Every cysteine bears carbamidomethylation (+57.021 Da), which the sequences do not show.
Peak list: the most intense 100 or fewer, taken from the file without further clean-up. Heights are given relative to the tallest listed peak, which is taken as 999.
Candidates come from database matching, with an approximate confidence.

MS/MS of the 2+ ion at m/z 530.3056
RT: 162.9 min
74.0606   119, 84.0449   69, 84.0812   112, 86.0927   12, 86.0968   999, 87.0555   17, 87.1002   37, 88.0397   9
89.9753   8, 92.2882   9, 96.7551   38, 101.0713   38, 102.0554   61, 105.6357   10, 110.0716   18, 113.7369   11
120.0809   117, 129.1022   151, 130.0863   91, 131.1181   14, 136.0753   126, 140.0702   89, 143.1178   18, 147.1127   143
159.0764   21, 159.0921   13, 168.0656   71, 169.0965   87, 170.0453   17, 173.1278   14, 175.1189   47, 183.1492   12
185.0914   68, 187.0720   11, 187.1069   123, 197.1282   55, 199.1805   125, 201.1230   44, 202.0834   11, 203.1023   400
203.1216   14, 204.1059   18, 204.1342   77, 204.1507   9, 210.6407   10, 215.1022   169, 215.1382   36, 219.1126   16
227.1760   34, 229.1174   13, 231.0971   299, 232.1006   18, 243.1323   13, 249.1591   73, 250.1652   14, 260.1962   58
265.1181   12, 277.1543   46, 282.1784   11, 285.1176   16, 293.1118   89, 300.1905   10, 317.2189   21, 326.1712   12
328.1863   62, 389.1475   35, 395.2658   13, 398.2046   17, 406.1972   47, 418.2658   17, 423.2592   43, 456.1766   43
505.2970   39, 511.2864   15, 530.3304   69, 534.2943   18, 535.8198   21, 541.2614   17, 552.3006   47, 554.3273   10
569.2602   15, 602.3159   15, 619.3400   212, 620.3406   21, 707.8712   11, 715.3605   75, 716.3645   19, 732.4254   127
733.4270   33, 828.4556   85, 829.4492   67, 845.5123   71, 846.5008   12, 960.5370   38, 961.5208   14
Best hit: VDIINSTLGK
P(correct): 0.99
Share of listed intensity explained: 53%
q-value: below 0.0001
Observed mass: 1058.597 Da
Order not fixed by the main ion series: none
Interpreted peaks:
  86.10 imm(L/I)
  619.34 y6
  215.10 b2
  129.10 y1-H2O
  147.11 y1
  732.43 y7
  199.18 int. II-CO
  187.11 a2
  74.06 imm(T)
  84.08 imm(K-NH3)
  130.09 y1-NH3
  204.13 y2
  845.51 y8
  328.19 b3
  197.13 int. TL-H2O
  201.12 int. DI-CO
  423.26 y8 2+
  505.30 y5
  960.54 y9
  87.10 imm(L/I) iso1
  215.14 int. TL
  227.18 int. II
  733.43 y7 iso1
  620.34 y6 iso1
  317.22 y3
  418.27 y4
  87.06 imm(N)
  602.32 y6-NH3
  229.12 int. DI
  202.08 int. NS
  300.19 a3
  88.04 imm(D)

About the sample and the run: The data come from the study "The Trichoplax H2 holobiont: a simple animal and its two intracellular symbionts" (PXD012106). The sample is from Trichoplax sp. H2. Sample details: material: whole animals. The digestion used trypsin. Acquisition: HCD on Q Exactive.